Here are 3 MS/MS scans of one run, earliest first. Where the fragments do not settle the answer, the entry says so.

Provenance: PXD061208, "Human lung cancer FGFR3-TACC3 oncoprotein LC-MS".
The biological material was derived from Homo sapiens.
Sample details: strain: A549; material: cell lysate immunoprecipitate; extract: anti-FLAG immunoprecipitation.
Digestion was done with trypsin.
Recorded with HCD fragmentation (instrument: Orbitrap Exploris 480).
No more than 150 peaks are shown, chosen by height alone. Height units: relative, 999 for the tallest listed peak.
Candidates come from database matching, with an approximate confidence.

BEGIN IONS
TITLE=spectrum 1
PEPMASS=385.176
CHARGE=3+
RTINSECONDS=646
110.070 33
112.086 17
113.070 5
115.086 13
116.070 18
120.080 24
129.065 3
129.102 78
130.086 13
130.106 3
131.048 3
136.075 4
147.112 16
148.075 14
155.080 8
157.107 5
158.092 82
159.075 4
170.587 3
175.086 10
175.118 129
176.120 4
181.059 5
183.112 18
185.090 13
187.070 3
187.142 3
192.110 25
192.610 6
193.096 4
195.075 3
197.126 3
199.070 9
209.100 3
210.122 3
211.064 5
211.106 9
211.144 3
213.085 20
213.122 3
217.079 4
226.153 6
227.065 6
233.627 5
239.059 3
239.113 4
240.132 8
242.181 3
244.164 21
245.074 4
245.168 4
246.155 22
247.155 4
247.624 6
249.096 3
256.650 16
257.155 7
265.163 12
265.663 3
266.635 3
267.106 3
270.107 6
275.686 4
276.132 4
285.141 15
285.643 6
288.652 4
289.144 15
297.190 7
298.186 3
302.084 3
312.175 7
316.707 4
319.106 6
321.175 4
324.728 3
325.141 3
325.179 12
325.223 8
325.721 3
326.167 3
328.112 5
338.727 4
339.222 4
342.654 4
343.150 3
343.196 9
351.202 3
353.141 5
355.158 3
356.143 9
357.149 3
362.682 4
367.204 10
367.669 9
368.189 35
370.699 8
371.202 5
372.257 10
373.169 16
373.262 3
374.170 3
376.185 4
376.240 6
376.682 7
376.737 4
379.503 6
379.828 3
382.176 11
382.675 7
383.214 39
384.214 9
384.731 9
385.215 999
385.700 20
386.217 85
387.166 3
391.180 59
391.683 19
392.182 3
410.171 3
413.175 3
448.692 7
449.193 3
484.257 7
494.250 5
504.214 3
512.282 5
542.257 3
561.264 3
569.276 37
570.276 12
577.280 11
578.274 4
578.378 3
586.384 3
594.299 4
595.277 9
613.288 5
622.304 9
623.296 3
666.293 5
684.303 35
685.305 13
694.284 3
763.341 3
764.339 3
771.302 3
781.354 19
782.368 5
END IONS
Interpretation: KEDPDGEHAR
Confidence in the match: 0.99
Modifications: none; Molecular formula: C46H72N16O19; Bonds covered: 7 of 9; Measured neutral mass: 1152.506 Da; Termini: one end was not made by the enzyme; Residues the ladder does not order: K1-E2, G6-E7
Peak assignments: y1+ at 175.118, y1-NH3+ at 158.092, y7++ at 391.180, y3+ at 383.214, y5+ at 569.276, y6+ at 684.303, imm(H) at 110.070, y3++ at 192.110, y2+ at 246.155, int. DP at 213.085, y7++ iso1 at 391.683, y7+ at 781.354, imm(R-NH3) at 112.086, b3+ at 373.169, y5++ at 285.141, y6+ iso1 at 685.305, int. DP-CO at 185.090, y5+ iso1 at 570.276, y7-H2O++ at 382.176, y3+ iso1 at 384.214, b3-NH3+ at 356.143, b2-H2O+ at 240.132, y7-H2O++ iso1 at 382.675, y8++ at 448.692, int. ED-H2O at 227.065, int. PDG at 270.107, p-NH3+++ at 379.503, y4-H2O++ at 247.624, y3++ iso1 at 192.610, y5++ iso1 at 285.643, y4-H2O+ at 494.250, int. DPD at 328.112, y6-H2O+ at 666.293, y1-H2O+ at 157.107, int. GE-CO at 159.075, y2+ iso1 at 247.155, y1+ iso1 at 176.120, int. ED at 245.074, int. ED-CO at 217.079, y6++ at 342.654, int. EH-CO at 239.113, y5-H2O++ at 276.132, y8++ iso1 at 449.193, y9-H2O++ at 504.214, int. EH at 267.106, b3+ iso1 at 374.170, b3-NH3+ iso1 at 357.149, b3-H2O+ at 355.158, int. EH-H2O at 249.096, b7+ at 771.302, y7++ iso2 at 392.182, int. GE at 187.070, y7-H2O+ at 763.341

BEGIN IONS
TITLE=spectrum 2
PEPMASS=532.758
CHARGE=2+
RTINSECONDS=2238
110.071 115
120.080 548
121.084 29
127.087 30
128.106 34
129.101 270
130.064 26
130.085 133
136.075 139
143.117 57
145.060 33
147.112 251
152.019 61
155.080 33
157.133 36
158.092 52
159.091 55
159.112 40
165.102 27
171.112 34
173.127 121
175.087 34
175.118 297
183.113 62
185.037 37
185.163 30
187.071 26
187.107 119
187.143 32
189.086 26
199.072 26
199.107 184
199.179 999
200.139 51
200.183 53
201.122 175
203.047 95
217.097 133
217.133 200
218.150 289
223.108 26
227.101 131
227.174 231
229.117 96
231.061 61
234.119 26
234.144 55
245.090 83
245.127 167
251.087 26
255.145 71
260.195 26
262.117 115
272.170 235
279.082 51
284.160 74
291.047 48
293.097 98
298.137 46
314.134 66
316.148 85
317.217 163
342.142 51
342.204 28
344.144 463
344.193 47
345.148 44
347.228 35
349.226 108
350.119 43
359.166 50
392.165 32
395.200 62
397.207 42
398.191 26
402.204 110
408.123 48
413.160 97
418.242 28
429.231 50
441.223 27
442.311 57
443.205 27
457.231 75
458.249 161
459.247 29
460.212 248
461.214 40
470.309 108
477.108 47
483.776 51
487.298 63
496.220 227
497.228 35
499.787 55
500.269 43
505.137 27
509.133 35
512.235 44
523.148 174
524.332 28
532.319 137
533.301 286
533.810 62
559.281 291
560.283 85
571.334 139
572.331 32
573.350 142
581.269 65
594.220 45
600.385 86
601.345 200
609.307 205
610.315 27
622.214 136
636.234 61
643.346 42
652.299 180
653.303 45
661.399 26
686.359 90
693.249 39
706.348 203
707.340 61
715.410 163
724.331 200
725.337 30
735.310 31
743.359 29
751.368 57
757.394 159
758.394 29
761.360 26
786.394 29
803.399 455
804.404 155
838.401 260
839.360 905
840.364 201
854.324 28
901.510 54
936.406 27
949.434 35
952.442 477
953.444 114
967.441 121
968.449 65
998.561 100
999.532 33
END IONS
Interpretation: FNPFVTSD[-18.0106]R
Confidence in the match: 0.40
Other candidates: FNPFVTS[-18.0106]DR, 0.40; FNPFVT[-18.0106]SDR, 0.10
The peaks do not settle the modification site.
Measured neutral mass: 1063.501 Da
Peak assignments for the first candidate: imm(F) at 120.080, y7+ at 803.399, y1+ at 175.118, y5+ at 559.281, y4+ at 460.212, b6+ at 706.348, y7+ iso1 at 804.404, b2+ at 262.117, y7++ at 402.204, y5+ iso1 at 560.283, b2-NH3+ at 245.090, y1-NH3+ at 158.092, b3-NH3+ at 342.142, b3+ at 359.166, y4+ iso1 at 461.214, imm(F) iso1 at 121.084, a2+ at 234.119

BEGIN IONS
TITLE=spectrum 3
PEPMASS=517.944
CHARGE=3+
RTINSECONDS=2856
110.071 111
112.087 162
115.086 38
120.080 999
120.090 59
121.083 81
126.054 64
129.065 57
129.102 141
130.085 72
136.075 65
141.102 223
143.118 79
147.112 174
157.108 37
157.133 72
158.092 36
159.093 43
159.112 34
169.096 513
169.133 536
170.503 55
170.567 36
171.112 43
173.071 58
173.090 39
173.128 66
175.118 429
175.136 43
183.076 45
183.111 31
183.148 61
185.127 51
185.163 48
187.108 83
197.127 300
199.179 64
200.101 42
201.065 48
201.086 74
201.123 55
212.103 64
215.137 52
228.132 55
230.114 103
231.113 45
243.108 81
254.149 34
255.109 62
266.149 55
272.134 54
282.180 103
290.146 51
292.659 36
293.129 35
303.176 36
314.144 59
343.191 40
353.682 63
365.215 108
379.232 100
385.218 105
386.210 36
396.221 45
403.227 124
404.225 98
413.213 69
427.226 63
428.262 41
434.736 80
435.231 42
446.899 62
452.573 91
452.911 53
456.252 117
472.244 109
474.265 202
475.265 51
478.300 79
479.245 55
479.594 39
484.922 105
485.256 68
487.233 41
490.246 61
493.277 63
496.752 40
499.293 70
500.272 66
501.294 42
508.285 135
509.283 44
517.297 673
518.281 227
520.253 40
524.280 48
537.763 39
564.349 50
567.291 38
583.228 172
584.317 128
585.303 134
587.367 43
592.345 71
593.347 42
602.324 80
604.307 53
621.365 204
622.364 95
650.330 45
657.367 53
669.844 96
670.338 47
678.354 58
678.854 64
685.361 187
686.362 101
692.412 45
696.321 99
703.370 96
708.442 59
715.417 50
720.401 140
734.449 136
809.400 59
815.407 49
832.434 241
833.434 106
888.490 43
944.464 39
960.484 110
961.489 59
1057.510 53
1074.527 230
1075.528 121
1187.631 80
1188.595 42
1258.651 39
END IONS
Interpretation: unassigned
Measured neutral mass: 1550.810 Da